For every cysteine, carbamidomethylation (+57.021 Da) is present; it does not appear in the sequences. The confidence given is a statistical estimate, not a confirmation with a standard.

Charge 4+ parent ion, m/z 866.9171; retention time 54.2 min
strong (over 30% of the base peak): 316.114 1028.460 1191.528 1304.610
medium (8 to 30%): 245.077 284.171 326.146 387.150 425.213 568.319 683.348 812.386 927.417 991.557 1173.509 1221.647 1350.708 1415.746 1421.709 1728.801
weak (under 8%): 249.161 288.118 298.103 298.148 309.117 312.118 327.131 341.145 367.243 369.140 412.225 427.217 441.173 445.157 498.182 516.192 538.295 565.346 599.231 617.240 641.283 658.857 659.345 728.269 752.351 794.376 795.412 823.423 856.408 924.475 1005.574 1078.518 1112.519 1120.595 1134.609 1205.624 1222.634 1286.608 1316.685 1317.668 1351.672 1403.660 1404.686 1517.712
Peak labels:
  284.171 y2
  412.225 y3
  568.319 y5
  683.348 y6
  812.386 y7
  927.417 y8
  1028.460 y9
  1191.528 y10
  1304.610 y11
  1517.712 y13
  1728.801 y15
  316.114 b3
  387.150 b4
  516.192 b5
  617.240 b6
  1112.519 b10
  794.376 y7-H2O
  1173.509 y10-H2O
  1286.608 y11-H2O
  1351.672 y24-NH3^2+
  298.103 b3-H2O
  369.140 b4-H2O
  498.182 b5-H2O
  599.231 b6-H2O
  728.269 b7-H2O
  288.118 a3
  245.077 internal-DE
  326.146 internal-PNN
  327.131 internal-DPN
  367.243 internal-PLR
  425.213 internal-PNNV
  427.217 internal-PITD
  441.173 internal-DPNN
  445.157 internal-DEAE
  538.295 internal-PNNVI
  565.346 internal-PLRPT
Top candidate: ADEAETEPLRPTPITDPNNVIYTDEN[Deamidated]GVQHK
Conf.: 0.99
Molecular formula: C148H230N40O56 | Share of listed intensity explained: 77% | Backbone bonds with an ion: 16 of 30

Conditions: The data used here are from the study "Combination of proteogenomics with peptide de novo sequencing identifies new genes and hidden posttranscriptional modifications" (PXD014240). Species of origin: Sordaria macrospora. Recorded for this sample: strain: R19027 (wild type); genotype: wild type; genome: PRJNA391581; material: mycelium; time: 7 days; medium: BMM liquid medium; method: trypsin digestion, pH 8. The peptides come from proteins digested with trypsin.